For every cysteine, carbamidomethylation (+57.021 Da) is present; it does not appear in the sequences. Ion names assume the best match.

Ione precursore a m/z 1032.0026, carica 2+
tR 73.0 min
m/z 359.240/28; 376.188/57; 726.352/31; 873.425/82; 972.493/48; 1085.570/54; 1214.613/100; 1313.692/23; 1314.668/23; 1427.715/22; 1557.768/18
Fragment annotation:
y3 359.240
y6 726.352
y7 873.425
y8 972.493
y9 1085.570
y10 1214.613
y11 1313.692
y12 1427.715
b3 376.188
Call: LFDMENVELVFHDDALR
Assignment confidence: confident
Molecular formula: C92H139N23O29S | Theoretical neutral mass: 2061.9830 Da | Mass error: +3.7 ppm | Intensity explained: 91% | From protein: ATP-dependent Clp protease ATP-binding subunit ClpX (clpX, Q9L7X5) | Species: Brucella abortus | Residues whose order the peaks leave open: L1-D3, M4-E5, H12-D14, A15-R17

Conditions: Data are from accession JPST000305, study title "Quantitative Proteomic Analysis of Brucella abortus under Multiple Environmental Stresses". Origin (species): Brucella abortus. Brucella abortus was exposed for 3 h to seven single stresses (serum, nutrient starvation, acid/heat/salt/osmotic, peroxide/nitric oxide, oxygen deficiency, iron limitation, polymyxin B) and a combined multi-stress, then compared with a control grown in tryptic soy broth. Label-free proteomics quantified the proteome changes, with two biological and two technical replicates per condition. Recorded for this sample: strain: 104-M; material: cells. The peptides come from proteins digested with trypsin. Instrument | Q Exactive.